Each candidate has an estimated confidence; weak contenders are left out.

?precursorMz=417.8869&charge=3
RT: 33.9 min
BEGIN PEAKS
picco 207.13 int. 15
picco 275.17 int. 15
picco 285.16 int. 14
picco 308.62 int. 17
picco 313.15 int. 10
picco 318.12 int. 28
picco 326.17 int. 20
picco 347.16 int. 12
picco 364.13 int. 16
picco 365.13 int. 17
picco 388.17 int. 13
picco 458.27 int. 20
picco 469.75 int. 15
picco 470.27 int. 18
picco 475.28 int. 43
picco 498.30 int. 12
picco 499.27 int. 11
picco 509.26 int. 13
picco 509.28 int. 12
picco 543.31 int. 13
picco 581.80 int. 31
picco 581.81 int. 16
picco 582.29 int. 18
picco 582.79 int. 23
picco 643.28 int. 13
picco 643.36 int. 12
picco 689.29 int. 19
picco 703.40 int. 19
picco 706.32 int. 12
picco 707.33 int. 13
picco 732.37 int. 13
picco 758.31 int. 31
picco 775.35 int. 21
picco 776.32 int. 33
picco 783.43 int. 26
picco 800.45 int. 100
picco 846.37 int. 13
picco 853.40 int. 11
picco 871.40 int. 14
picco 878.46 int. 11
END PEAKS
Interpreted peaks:
| m/z | ion |
|---|---|
| 275.17 | y2 |
| 326.17 | internal-PEV |
| 458.27 | y4-NH3 |
| 475.28 | y4 |
| 581.80 | y10-H2O++ |
| 582.29 | y10-NH3++ |
| 582.79 | y10-NH3++ isotope |
| 703.40 | y6 |
| 783.43 | y7-NH3 |
| 800.45 | y7 |
| 846.37 | b8-H2O |
ID: AQN(+0.98)HPEVSIQK [25%]; alternatively AQNHPEVSIQK as its M+1 isotope [15%]; alternatively AQ(+0.98)NHPEVSIQK [10%]
Measured neutral mass: 1250.639 Da

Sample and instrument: Species listed for the study: Homo sapiens and Sus scrofa domesticus. The protease here was trypsin. What were the spectra measured on? Bruker Daltonics timsTOF series.